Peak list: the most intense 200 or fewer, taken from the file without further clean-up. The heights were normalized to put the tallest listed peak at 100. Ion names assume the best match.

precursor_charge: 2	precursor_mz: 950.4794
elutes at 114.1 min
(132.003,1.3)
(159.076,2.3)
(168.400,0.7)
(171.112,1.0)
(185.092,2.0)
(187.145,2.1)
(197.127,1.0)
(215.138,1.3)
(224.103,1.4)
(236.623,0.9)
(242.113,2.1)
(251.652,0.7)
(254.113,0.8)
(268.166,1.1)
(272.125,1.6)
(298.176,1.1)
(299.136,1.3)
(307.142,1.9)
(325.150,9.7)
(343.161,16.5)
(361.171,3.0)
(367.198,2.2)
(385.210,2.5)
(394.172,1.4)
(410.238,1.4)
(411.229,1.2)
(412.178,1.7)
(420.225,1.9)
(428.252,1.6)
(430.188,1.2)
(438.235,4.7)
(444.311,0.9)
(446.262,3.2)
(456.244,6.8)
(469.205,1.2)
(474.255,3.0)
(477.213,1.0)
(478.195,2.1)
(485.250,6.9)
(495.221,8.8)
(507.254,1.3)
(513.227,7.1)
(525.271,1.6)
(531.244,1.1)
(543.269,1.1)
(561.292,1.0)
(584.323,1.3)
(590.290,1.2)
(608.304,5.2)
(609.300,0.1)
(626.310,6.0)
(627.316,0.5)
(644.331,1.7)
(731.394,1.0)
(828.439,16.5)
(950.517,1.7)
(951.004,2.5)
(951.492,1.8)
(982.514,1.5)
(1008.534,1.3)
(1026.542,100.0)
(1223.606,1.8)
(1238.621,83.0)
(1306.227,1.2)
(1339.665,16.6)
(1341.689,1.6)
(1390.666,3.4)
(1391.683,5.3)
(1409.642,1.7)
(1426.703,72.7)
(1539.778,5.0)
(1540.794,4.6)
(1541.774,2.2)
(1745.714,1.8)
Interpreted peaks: b2 at 159.076, internal TI-CO at 187.145, internal TI-H2O at 197.127, internal TI at 215.138, b3-H2O at 242.113, b4-H2O at 343.161, b4 at 361.171, a5 at 446.262, b5-H2O at 456.244, b5 at 474.255, y3 at 485.250, b6-H2O at 543.269, b6 at 561.292, y4 at 584.323, b7-H2O at 644.331, y5 at 731.394, y6 at 828.439, y8-H2O at 1008.534, y8 at 1026.542, y10 at 1238.621, y11 at 1339.665, y12 at 1426.703, y13 at 1539.778, y13 13C at 1540.794
Match: ASTTISTPDPTPFVRYF
Probability correct: 99%
Alternatives: none close
Modified residues: none | Calculated monoisotopic mass: 1898.9414 Da | Precursor mass error: +1.5 ppm | Bond coverage: 10 of 16 | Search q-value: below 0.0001 | Neutral mass: 1898.944 Da | Order not fixed by the main ion series: A1-S2, P8-D9, P10-T11, R15-F17

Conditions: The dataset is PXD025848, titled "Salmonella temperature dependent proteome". The specimen is from Salmonella enterica subsp. enterica serovar Typhimurium str. 14028S. Sample details: strain: 14028s (NCTC 12023); genotype: wild type; material: whole cell lysate; treatment: growth temperature 20 °C; medium: LB medium. Protein digestion was performed with trypsin. Acquisition instrument: Q Exactive.